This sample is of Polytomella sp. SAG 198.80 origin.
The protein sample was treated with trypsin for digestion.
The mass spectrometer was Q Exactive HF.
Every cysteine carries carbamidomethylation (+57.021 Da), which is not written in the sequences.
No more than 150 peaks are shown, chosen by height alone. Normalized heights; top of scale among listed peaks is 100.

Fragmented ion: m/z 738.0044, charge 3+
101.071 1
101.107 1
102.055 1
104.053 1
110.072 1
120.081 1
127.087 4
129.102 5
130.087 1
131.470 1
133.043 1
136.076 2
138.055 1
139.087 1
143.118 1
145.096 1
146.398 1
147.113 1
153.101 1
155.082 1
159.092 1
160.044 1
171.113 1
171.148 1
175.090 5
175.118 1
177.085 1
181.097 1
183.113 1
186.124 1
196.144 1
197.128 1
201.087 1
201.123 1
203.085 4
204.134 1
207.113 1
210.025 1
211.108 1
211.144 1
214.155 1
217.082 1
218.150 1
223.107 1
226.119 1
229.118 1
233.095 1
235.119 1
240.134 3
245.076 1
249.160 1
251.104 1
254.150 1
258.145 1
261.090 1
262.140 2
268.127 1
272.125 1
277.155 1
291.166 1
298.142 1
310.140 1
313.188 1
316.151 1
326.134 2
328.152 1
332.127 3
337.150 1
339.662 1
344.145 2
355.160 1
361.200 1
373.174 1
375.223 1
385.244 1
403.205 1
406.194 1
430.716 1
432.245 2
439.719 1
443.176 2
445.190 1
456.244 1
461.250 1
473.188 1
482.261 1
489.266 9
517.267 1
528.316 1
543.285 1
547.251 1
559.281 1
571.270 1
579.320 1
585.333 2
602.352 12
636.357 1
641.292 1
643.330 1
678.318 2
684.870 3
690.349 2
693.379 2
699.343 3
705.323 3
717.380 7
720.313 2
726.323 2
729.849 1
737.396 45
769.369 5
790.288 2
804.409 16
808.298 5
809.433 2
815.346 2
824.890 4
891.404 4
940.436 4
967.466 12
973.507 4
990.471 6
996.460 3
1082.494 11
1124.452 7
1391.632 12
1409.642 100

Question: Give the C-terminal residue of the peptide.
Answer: Lysine, K.

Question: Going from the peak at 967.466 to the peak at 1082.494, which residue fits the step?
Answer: It works out to 115.028, which fits aspartate (D) (residue mass 115.027).

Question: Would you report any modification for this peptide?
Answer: No modifications to list.

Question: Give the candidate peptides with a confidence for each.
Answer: AMEVDEKPTEDYSDIGGLDK
How sure: 99%

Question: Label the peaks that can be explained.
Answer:
imm. K	101.107
imm. E	102.055
imm. M	104.053
y(1)-H2O	129.102
y(1)-NH3	130.087
imm. Y	136.076
int IG-CO	143.118
y(1)	147.113
int IG	171.113
a(2)	175.090
int EV-CO	201.123
b(2)	203.085
int EV-H2O	211.108
int DE-CO	217.082
int YS-CO	223.107
int EV	229.118
int ME-CO	233.095
int EK-H2O	240.134
int DE	245.076
int YS	251.104
int EK	258.145
int ME	261.090
y(2)	262.140
int SDI-H2O	298.142
int PTE-H2O	310.140
int SDI	316.151
int EVD-H2O	326.134
int PTE	328.152
b(3)	332.127
int EVD	344.145
int DEK-H2O	355.160
int DEK	373.174
y(3)	375.223
y(4)	432.245
int PTED	443.176
int EKPT	456.244
int EVDE	473.188
y(5)	489.266
y(6)	602.352
y(13)++	705.323
y(7)	717.380
y(14)++	769.369
y(8)	804.409
y(15)-H2O++	824.890
y(16)++	891.404
y(9)	967.466
y(18)-H2O++	996.460
y(10)	1082.494
y(13)-H2O	1391.632
y(13)	1409.642

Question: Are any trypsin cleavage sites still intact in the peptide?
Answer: Missed cleavages: none.

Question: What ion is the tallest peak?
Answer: The identity of the m/z 1409.642 peak is y(13): the last 13 residues (PTEDYSDIGGLDK), charge 1+.

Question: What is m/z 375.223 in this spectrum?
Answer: The identity of the m/z 375.223 peak is y(3): the last 3 residues (LDK), charge 1+.

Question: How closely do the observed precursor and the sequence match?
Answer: Calculation gives m/z 738.0036, hence an error of +1.1 ppm.